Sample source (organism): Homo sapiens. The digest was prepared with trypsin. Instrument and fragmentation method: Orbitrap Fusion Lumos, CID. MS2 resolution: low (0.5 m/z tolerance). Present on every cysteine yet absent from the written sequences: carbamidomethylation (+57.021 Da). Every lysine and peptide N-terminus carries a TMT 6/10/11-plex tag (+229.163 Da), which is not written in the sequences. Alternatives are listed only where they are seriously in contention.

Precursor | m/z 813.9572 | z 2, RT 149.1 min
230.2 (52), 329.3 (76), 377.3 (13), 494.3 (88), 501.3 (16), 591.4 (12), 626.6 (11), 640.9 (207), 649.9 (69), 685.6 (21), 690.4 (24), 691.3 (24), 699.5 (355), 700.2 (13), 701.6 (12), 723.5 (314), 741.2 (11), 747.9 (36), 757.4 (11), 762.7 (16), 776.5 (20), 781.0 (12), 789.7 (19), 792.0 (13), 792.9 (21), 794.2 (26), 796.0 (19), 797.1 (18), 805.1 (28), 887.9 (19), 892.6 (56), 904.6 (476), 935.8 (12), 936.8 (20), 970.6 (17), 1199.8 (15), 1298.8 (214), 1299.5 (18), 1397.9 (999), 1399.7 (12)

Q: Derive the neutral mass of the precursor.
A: Mass (neutral) 1625.900 Da, computed as (m/z − 1.00728) × 2.

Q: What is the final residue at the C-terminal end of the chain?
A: Glycine, i.e. G.

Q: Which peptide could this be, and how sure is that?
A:
#1 VGINYQPPTVVPGG (0.98)

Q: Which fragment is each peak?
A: y3 at 230.2, y13-H2O²⁺ at 640.9, y8 at 723.5, b5 at 776.5, parent-H2O²⁺ at 805.1, b6 at 904.6, b9 at 1199.8, b10 or y13 at 1298.8, b11 at 1397.9

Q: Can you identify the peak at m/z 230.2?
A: The peak at m/z 230.2 is the ion y3, which here means the last 3 residues (PGG), charge 1+.

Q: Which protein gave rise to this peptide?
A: Tubulin alpha-1A chain (TUBA1A, Q71U36), residues 353 to 366; number of other genes with the same peptide: 6.